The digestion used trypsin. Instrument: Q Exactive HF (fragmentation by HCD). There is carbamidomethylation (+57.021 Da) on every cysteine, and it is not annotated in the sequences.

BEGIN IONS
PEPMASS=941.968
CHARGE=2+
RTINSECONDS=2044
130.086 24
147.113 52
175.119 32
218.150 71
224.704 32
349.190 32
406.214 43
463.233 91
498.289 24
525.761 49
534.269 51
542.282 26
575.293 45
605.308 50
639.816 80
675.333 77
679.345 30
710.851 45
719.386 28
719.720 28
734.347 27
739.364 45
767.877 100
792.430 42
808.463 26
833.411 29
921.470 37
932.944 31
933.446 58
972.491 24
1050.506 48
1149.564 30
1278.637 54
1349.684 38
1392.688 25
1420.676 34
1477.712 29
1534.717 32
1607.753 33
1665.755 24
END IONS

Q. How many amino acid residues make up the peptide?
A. The peptide is 17 residues long.

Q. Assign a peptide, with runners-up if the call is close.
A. RAWQHIEEVEAAGGMAK 0.99

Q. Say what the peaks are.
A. b14(2+) 767.877, y5 463.233, b10(2+) 639.816, b11(2+) 675.333, y2 218.150, prec-NH3(2+) 933.446, b10 1278.637, y1 147.113, y6 534.269, y7 605.308, b8(2+) 525.761, b8 1050.506, b12(2+) 710.851, b9(2+) 575.293, b13(2+) 739.364, y4 406.214, b6 792.430, b11 1349.684, b7 921.470, b12 1420.676, y3 349.190, b14 1534.717, prec-H2O(2+) 932.944, b5 679.345, b9 1149.564, b13 1477.712, y9 833.411, y8 734.347, b4 542.282, b15 1665.755, y1-NH3 130.086

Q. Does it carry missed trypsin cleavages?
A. 1, C-terminal to R1.

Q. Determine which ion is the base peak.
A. m/z 767.877 is due to b14(2+), that is, the first 14 residues (RAWQHIEEVEAAGG), charge 2+.

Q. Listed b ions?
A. b4, b5, b6, b7, b8, b9, b10, b11, b12, b13, b14 and b15.

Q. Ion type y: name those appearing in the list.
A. y1, y2, y3, y4, y5, y6, y7, y8 and y9.